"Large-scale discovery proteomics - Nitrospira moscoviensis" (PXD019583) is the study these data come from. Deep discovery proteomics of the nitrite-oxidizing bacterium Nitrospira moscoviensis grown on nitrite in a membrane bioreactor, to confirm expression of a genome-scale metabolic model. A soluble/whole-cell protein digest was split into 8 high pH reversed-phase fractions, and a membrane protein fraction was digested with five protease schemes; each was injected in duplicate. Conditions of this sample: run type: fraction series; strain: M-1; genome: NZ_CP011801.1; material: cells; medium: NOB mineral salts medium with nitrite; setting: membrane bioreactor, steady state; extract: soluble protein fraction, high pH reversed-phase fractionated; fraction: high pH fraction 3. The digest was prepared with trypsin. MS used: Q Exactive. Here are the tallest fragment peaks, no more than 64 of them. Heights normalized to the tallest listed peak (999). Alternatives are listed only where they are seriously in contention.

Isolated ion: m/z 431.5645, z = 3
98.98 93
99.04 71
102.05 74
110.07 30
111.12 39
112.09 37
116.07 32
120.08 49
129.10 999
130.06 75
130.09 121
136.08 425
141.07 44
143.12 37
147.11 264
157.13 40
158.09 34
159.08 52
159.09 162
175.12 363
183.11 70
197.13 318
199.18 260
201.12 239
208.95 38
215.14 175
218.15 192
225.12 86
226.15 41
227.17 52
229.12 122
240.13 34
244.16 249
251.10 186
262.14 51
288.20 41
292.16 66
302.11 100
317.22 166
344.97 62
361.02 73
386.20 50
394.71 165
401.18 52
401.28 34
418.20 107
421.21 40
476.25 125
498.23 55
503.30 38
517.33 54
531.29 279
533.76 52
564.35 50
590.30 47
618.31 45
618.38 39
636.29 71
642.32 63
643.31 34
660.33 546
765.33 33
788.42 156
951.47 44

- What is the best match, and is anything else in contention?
  ILDYKEIQDR [99%]

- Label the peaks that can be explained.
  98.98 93 ?
99.04 71 ?
102.05 74 immonium E
110.07 30 ?
111.12 39 ?
112.09 37 immonium R-NH3
116.07 32 ?
120.08 49 ?
129.10 999 ?
130.06 75 ?
130.09 121 ?
136.08 425 immonium Y
141.07 44 ?
143.12 37 ?
147.11 264 ?
157.13 40 ?
158.09 34 y1-NH3
159.08 52 ?
159.09 162 ?
175.12 363 y1
183.11 70 ?
197.13 318 ?
199.18 260 a2
201.12 239 ?
208.95 38 ?
215.14 175 ?
218.15 192 ?
225.12 86 ?
226.15 41 ?
227.17 52 b2
229.12 122 ?
240.13 34 ?
244.16 249 ?
251.10 186 ?
262.14 51 ?
288.20 41 ?
292.16 66 ?
302.11 100 ?
317.22 166 ?
344.97 62 ?
361.02 73 ?
386.20 50 y6-NH3^2
394.71 165 y6^2
401.18 52 y3-NH3
401.28 34 ?
418.20 107 y3
421.21 40 int YKE
476.25 125 y7^2
498.23 55 ?
503.30 38 ?
517.33 54 ?
531.29 279 y4
533.76 52 y8^2
564.35 50 ?
590.30 47 y9^2
618.31 45 ?
618.38 39 ?
636.29 71 ?
642.32 63 y5-H2O
643.31 34 ?
660.33 546 y5
765.33 33 ?
788.42 156 y6
951.47 44 y7

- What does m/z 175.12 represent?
  m/z: 175.12 | Ion: y1 | Description: the last residue (R), charge 1+

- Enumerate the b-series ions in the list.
  b2.